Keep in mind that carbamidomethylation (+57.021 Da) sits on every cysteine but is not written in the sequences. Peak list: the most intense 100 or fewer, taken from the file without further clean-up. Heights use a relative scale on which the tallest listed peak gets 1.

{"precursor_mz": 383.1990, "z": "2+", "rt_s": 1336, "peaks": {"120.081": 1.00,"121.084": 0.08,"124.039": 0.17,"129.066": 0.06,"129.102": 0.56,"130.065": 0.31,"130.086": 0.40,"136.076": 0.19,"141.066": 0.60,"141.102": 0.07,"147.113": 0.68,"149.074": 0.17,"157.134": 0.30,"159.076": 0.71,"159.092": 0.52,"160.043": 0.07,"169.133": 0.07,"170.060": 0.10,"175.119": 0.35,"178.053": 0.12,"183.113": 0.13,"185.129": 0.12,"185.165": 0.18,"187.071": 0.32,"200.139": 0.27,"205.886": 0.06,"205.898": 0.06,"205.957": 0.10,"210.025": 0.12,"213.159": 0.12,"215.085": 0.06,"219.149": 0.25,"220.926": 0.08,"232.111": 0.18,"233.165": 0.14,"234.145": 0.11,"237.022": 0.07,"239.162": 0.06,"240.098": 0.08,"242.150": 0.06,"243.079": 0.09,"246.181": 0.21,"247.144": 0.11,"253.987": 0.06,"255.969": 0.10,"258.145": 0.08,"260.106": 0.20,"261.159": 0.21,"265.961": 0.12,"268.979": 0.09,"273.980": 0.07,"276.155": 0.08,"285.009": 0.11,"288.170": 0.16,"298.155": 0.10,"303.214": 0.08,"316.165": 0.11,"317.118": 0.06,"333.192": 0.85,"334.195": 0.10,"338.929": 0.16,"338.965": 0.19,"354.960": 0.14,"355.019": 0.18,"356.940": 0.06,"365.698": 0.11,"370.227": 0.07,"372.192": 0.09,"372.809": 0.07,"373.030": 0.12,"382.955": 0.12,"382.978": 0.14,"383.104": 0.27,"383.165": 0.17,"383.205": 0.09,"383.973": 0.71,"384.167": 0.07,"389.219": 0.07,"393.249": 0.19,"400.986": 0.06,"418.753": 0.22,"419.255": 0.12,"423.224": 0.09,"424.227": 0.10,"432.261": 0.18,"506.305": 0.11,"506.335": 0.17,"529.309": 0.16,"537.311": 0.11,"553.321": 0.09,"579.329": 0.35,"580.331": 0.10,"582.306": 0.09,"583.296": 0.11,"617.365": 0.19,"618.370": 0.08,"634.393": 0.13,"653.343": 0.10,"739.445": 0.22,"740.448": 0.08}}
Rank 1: DAFSLGR (moderate, 70%)
Measured neutral mass: 764.383 Da
Peak assignments: y1 = 175.119 | y4 = 432.261 | y5 = 579.329 | b2 = 187.071 | a2 = 159.076 | immonium F = 120.081 | immonium F iso1 = 121.084 | y5 iso1 = 580.331

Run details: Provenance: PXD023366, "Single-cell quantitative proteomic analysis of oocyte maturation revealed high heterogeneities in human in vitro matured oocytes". This one is from Homo sapiens. Recorded for this sample: material: oocyte (single cell); time: metaphase II; treatment: in vitro maturation. Digestion was done with trypsin. Instrument: Q Exactive HF, HCD.